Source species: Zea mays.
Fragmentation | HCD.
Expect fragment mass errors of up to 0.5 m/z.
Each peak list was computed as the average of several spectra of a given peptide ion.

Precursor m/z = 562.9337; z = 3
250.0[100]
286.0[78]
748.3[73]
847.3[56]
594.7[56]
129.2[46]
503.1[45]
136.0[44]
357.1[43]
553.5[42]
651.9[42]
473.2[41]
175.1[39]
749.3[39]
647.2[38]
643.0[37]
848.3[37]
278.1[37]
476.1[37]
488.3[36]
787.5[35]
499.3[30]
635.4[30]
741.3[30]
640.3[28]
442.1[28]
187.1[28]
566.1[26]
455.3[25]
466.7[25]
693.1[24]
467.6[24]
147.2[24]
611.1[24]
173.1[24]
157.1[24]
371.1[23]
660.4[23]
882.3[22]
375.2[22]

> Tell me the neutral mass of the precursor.
1685.779 Da, calculated as (m/z − 1.00728) × 3.

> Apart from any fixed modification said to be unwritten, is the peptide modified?
Affirmative: oxidation on M10.

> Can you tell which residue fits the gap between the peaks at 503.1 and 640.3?
The spacing comes out at 137.2. That corresponds to histidine (H), residue mass 137.1.

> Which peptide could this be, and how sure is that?
IGDVNGGEGM(ox)THSLQR
Confidence in the match: 0.99

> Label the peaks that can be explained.
y1-H2O = 157.1, y1 = 175.1, b3 = 286.0, y6^2 = 371.1, y8^2 = 473.2, b5 = 499.3, y4 = 503.1, y10^2 = 566.1, y11^2 = 594.7, y5 = 640.3, y12^2 = 651.9, b14^2 = 693.1, y6 = 741.3, y15^2 = 787.5